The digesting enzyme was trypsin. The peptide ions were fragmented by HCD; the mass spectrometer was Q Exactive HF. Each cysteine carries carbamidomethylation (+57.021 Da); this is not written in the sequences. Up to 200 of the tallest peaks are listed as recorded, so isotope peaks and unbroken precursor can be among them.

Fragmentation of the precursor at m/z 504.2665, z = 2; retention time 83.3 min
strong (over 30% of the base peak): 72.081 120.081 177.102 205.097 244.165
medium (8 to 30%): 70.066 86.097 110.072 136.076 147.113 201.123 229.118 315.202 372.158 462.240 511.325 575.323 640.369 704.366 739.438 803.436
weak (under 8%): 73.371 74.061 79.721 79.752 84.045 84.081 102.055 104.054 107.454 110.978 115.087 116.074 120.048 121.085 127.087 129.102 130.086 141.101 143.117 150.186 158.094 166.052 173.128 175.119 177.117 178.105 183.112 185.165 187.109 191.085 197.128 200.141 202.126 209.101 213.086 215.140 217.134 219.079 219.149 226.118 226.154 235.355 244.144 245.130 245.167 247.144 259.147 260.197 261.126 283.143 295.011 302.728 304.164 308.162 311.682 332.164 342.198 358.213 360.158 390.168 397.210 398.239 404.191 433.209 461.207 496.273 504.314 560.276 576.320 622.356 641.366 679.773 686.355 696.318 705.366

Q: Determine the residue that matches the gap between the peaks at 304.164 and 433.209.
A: The distance between the peaks is 129.045, which fits the residue mass of glutamate (E), 129.043.

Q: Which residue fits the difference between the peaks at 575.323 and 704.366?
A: The spacing comes out at 129.043. That corresponds to glutamate (E), residue mass 129.043.

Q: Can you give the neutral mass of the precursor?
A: 1006.518 Da = 2 × (m/z − 1.00728).

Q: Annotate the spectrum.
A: 70.066 immonium P | 72.081 immonium V | 84.045 immonium E-H2O | 84.081 immonium K-NH3 | 86.097 immonium L/I | 102.055 immonium E | 104.054 immonium M | 120.081 immonium F | 121.085 immonium F isotope | 129.102 y1-H2O | 130.086 y1-NH3 | 147.113 y1 | 177.102 a2 | 178.105 a2 isotope | 191.085 internal-M(ox)A-CO | 201.123 internal-VE-CO | 202.126 internal-VE-CO isotope | 205.097 b2 | 219.079 internal-M(ox)A | 219.149 internal-FV-CO | 226.154 y2-H2O | 229.118 internal-VE | 244.165 y2 | 245.167 y2 isotope | 247.144 internal-FV | 261.126 internal-IM(ox) | 304.164 b3 | 315.202 y3 | 332.164 internal-IM(ox)A | 372.158 internal-EIM(ox)-H2O | 390.168 internal-EIM(ox) | 398.239 y4-CH4SO | 433.209 b4 | 461.207 internal-EIM(ox)A | 462.240 y4 | 511.325 y5-CH4SO | 575.323 y5 | 640.369 y6-CH4SO | 686.355 y6-H2O | 704.366 y6 | 705.366 y6 isotope | 739.438 y7-CH4SO | 803.436 y7

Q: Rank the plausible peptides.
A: GFVEIM(ox)APK
Estimated confidence: very high, 99%